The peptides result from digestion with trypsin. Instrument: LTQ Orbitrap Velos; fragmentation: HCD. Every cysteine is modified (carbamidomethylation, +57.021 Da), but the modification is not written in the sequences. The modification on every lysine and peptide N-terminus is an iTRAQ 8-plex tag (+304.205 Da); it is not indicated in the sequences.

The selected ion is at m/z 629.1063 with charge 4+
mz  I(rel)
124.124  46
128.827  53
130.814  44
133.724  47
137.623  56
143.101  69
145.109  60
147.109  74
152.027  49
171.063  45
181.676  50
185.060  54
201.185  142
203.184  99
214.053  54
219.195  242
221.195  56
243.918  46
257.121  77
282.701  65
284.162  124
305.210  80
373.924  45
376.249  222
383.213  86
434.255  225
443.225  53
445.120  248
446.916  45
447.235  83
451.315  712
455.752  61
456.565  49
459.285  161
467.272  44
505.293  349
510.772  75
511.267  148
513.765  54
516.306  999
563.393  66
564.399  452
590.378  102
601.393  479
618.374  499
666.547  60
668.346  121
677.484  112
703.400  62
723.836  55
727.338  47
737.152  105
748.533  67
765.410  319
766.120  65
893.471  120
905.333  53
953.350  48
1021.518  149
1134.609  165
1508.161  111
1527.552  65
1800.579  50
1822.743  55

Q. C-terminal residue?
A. The residue is lysine (K).

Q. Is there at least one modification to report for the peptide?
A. Yes, it is modified: oxidation on M4.

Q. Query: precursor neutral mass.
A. 2512.396 Da, from (m/z − 1.00728) × 4.

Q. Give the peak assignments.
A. {"451.315": "y1 +K", "564.399": "y2 +L", "282.701": "y2^2", "677.484": "y3 +L", "748.533": "y4 +A", "434.255": "b1 +E", "505.293": "b2 +A", "618.374": "b3 +L", "765.410": "b4 +M[Oxidation]", "893.471": "b5 +Q", "1021.518": "b6 +Q", "1134.609": "b7 +L", "590.378": "a3", "443.225": "internal-QLNS", "305.210": "whole tag"}

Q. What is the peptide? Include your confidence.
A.
1. EALM[Oxidation]QQLNSESLTALLK, near certain, 99%

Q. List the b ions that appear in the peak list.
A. b1, b2, b3, b4, b5, b6 and b7.

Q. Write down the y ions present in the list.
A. y1, y2, y3 and y4.